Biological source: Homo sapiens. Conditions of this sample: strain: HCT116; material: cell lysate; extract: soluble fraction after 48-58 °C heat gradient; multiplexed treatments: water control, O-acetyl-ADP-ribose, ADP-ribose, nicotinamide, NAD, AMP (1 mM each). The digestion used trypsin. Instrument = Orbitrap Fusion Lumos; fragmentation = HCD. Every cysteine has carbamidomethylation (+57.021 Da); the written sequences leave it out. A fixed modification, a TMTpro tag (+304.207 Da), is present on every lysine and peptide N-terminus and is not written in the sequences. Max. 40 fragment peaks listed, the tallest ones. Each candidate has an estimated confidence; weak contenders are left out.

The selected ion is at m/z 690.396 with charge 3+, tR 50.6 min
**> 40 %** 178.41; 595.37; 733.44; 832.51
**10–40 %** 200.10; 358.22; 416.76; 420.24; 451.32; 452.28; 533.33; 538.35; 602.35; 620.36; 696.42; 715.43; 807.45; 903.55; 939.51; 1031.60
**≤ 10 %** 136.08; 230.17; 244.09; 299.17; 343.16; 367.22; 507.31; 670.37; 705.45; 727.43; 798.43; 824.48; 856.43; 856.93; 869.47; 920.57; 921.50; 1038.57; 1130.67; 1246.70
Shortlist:
* DISIVAQVDQTGSK	very high, 99%
Mods: only the fixed ones; Calculated mass: 2068.1661 Da; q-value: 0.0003; Source protein: Histone-arginine methyltransferase CARM1 (CARM1, Q86X55); Taxon: Homo sapiens; Stretches of unproven order: none
Peak assignments: 200.10 [internal AQ], 244.09 [internal DQ], 299.17 [internal VAQ], 343.16 [internal QVD], 420.24 [b1], 451.32 [y1], 533.33 [b2], 538.35 [y2], 595.37 [y3], 602.35 [b3-18], 620.36 [b3], 696.42 [y4], 705.45 [a4], 715.43 [b4-18], 733.44 [b4], 807.45 [y5-17], 824.48 [y5], 832.51 [b5], 903.55 [b6], 921.50 [y6-18], 939.51 [y6], 1031.60 [b7], 1038.57 [y7], 1130.67 [b8]